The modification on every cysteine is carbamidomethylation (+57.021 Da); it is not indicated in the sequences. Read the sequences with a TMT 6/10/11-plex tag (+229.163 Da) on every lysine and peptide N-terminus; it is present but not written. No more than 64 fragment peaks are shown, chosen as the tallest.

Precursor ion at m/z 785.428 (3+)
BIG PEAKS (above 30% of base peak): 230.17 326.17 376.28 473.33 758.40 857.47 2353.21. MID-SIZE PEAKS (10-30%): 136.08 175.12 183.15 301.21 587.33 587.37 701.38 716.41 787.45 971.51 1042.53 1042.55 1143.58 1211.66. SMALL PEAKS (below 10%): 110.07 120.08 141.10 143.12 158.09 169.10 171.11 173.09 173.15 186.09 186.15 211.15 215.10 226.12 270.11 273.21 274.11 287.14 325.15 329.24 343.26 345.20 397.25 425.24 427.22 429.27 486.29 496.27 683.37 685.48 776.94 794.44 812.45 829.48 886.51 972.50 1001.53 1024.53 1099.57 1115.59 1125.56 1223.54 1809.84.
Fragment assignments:
mz,ion
143.12,int. VA-CO
158.09,int. NA-CO
171.11,int. VA
173.09,int. AT
183.15,int. PL-CO
186.09,int. NA
211.15,int. PL
215.10,int. DV
230.17,tag ion
273.21,a1
287.14,int. NAT
301.21,b1
326.17,int. PLD
376.28,y1
425.24,int. PLDV
427.22,int. TPLD
429.27,b3
473.33,y2
486.29,b4
496.27,int. PLDVA
587.33,b5
587.37,y3
683.37,b6-H2O
701.38,b6
716.41,y4
758.40,b7
787.45,y5
829.48,a8
857.47,b8
886.51,y6
971.51,b9
1001.53,y7
1024.53,b10-H2O
1042.55,b10
1143.58,b11
Hits:
- AGAGTNGVNATPLDVAENPK (0.99)
Modified residues: only the fixed ones
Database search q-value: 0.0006
Observed mass: 2353.262 Da
Residues whose order the peaks leave open: G2-A3, P12-L13

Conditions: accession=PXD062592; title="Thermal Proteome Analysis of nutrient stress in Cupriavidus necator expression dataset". The sample under study is from Cupriavidus necator H16. Sample details: strain: H16; material: cells. Peptides were produced with trypsin as the protease. Spectrometer: Q Exactive. Where isotope peaks gave a fragment's charge, it was converted to its singly charged m/z.